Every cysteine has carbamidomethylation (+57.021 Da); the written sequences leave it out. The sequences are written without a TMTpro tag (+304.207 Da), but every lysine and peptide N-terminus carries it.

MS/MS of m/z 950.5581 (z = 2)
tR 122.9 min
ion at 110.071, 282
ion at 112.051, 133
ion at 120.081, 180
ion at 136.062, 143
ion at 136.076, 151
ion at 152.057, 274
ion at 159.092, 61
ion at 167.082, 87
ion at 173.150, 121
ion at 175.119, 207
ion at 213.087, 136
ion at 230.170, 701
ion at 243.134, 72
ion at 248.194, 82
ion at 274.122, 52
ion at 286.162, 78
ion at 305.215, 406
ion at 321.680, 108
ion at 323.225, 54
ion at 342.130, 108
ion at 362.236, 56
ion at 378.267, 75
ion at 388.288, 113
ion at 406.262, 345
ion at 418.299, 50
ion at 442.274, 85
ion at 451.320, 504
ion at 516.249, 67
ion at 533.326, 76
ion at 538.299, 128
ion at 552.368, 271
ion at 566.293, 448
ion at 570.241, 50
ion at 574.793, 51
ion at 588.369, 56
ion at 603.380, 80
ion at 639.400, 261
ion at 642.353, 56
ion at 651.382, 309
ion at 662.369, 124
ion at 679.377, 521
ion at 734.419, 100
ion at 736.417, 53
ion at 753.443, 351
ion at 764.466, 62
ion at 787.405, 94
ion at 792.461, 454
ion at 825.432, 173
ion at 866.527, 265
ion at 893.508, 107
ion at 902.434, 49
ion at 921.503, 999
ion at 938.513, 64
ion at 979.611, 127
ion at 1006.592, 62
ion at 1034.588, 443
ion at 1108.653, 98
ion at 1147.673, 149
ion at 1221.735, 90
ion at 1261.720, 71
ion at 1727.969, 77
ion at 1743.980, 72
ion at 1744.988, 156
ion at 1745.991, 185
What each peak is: y1 451.320, y2 552.368, y3 639.400, y4 753.443, y5 866.527, y6 979.611, y7 1108.653, y8 1221.735, b1 406.262, b2 566.293, b3 679.377, b4 792.461, b5 921.503, b6 1034.588, b7 1147.673, b8 1261.720, y4-NH3 736.417, a1 378.267, a2 538.299, a3 651.382, a4 764.466, a5 893.508, a6 1006.592, int. LE 243.134, int. CI 274.122, int. CILE 516.249, whole tag 305.215
Matches:
1. TCILEILNSTK, 0.99
Precursor mass error: +1.1 ppm | Intensity explained: 59% | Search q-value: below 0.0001 | Taxon: Homo sapiens | Stretches of unproven order: none

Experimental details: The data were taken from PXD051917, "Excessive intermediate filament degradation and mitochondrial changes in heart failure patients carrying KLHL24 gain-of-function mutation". Organism(s): Homo sapiens. Cleaved with trypsin. The spectra come from Orbitrap Exploris 480, and fragmentation was by HCD.